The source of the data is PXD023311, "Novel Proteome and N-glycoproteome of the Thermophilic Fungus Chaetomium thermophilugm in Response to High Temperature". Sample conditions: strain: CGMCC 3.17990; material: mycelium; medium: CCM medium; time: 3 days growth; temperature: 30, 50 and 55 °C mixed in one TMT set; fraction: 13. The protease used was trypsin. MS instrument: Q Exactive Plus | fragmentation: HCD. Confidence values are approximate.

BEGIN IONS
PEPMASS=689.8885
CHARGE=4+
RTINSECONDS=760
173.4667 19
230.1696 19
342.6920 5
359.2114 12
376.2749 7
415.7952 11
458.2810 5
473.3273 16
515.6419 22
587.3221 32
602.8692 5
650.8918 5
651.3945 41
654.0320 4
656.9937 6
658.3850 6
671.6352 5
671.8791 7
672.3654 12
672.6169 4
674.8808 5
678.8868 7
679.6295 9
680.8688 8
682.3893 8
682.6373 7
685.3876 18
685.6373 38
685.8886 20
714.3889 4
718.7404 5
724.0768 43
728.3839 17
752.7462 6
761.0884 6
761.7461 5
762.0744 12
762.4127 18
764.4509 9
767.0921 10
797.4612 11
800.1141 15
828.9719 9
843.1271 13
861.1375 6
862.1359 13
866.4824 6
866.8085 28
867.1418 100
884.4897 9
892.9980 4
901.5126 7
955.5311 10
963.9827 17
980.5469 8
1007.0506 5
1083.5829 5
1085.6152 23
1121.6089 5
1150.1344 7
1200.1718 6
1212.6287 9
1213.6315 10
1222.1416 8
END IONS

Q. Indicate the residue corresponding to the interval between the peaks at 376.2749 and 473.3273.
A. A difference of 97.0524 is observed; it matches proline (P), residue mass 97.0528.

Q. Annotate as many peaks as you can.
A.
y16^3+: 724.08
y8^2+: 651.39
parent-NH3^4+: 685.64
b3: 587.32
y16^2+: 1085.62
y10^3+: 515.64
parent-NH3^4+ iso1: 685.89
intact tag: 230.17
parent-H2O^4+: 685.39
b17^3+ iso1: 762.41
b16^2+: 963.98
b11^2+: 728.38
y2: 473.33
y18^3+: 800.11
b1: 359.21
b17^3+: 762.07
b5: 797.46
y3^2+: 415.80
y17^3+: 767.09
b9 iso1: 1213.63
b7: 955.53
b6: 884.49
b9: 1212.63
y10-NH3^2+: 764.45
y11-NH3^2+: 828.97
y14^2+: 980.55
y17^2+: 1150.13
y1: 376.27
y12^2+: 901.51
b6-H2O: 866.48
b2: 458.28
y7^2+: 602.87
b8: 1083.58
y14^3+: 654.03
y12-NH3^2+: 893.00

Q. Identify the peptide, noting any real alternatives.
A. [TMT6plex]-EVEPLSAQESRPSSAEK[TMT6plex]PK[TMT6plex]
Confidence in the match: firm, 99%

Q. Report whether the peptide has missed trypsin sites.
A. Count: 0.